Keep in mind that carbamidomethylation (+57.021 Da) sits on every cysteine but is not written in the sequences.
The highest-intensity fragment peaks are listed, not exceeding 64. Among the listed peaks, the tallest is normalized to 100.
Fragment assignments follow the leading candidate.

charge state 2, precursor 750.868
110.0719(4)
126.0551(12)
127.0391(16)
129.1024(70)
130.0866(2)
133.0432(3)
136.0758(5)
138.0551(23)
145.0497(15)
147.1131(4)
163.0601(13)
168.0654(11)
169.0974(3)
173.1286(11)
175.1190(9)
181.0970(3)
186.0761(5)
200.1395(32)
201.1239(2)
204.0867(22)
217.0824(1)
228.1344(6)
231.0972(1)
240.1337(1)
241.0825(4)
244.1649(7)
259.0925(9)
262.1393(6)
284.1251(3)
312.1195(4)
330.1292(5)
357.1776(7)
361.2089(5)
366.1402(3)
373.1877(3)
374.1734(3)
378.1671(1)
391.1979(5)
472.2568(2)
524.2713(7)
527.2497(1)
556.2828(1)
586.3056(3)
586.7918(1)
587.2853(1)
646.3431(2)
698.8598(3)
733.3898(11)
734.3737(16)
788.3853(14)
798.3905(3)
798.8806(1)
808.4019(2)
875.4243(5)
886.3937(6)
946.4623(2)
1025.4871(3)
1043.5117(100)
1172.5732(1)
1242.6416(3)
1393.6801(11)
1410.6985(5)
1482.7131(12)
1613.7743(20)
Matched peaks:
| m/z | ion |
|---|---|
| 175.1190 | y_1+ |
| 788.3853 | y_7+ |
| 875.4243 | y_8+ |
| 946.4623 | y_9+ |
| 1043.5117 | y_10+ |
| 586.3056 | y_11++ |
| 1242.6416 | y_12+ |
| 259.0925 | b_2+ |
| 330.1292 | b_3+ |
| 357.1776 | b_7++ |
| 587.2853 | y_5-NH3+ |
| 241.0825 | b_2-H2O+ |
| 312.1195 | b_3-H2O+ |
| 231.0972 | a_2+ |
| 527.2497 | int(PASPSS) |
Proposed sequence: EEAKPASPSSVQDR
Probability correct: 0.99
Not ruled out: -
Mods: none
Molecular formula: C61H101N19O25
Theoretical neutral mass: 1499.7216 Da
Intensity explained: 29%
Backbone bonds with an ion: 7 of 13
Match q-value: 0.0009
From protein: Transport and Golgi organization protein 1 homolog (Mia3, Q8BI84)
Residues: 1909-1922
Species: Mus musculus
Measured neutral mass: 1499.721 Da
Order taken from the database: P8-D13

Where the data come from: Sample organism: Mus musculus. Conditions of this sample: strain: NOD; material: pancreatic islets. The peptides result from digestion with trypsin. The experiment used timsTOF as its mass spectrometer. Fragment m/z values are singly charged equivalents where a charge could be assigned, and as recorded otherwise.